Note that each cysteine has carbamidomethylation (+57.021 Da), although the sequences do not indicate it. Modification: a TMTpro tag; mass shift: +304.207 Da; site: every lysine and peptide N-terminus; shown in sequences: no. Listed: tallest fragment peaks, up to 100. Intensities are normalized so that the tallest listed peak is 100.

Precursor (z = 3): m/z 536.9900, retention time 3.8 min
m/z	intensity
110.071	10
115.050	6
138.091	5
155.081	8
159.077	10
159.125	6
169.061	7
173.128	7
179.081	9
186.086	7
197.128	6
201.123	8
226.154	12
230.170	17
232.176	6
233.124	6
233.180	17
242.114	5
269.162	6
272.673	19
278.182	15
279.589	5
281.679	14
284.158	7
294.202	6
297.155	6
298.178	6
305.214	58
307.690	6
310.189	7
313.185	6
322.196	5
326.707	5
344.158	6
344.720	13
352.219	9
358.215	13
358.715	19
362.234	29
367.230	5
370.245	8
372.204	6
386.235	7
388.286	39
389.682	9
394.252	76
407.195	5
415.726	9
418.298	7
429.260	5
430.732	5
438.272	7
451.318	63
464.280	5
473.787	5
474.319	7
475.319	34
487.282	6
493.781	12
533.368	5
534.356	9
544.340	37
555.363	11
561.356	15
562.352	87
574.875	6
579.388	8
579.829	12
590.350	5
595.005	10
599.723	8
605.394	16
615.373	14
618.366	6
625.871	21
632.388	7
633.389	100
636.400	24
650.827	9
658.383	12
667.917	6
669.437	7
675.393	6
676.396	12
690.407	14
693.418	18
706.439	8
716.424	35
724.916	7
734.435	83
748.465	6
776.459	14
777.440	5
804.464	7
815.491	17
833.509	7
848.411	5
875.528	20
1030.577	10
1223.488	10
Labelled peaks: b4 at 633.389 | b3 at 562.352 | b5 at 734.435 | y1 at 451.318 | whole tag at 305.214 | b3-H2O at 544.340 | b5-H2O at 716.424 | b2 at 475.319 | b1 at 362.234 | y3 at 636.400 | y6 at 875.528 | y4 at 693.418 | b6-H2O at 815.491 | a4 at 605.394 | b4-H2O at 615.373 | y2-NH3^2 at 281.679 | y5 at 776.459 | y4-NH3 at 676.396 | SA internal at 159.077 | b9 at 1030.577 | a3 at 534.356 | a5 at 706.439 | LS internal at 201.123 | b6 at 833.509 | GQ internal at 186.086 | y3-NH3^2 at 310.189 | y6^2 at 438.272 | LS-CO internal at 173.128 | TVT(-h2o) internal at 284.158 | GG internal at 115.050 | VT(-h2o)GG internal at 297.155 | y6-H2O^2 at 429.260
Possible identities:
- GLSATVT(-h2o)GGQK (confidence 0.90)
Mods: dehydration on T7
Molecular formula: C58[13C]14H123N15[15N]4O21
Mass error: -0.6 ppm
Backbone bonds with an ion: 10 of 10
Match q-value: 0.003

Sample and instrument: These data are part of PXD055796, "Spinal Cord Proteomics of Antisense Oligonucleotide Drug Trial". Biological source: Homo sapiens. The digestion used trypsin. Note that the data were acquired on Orbitrap Astral with HCD fragmentation.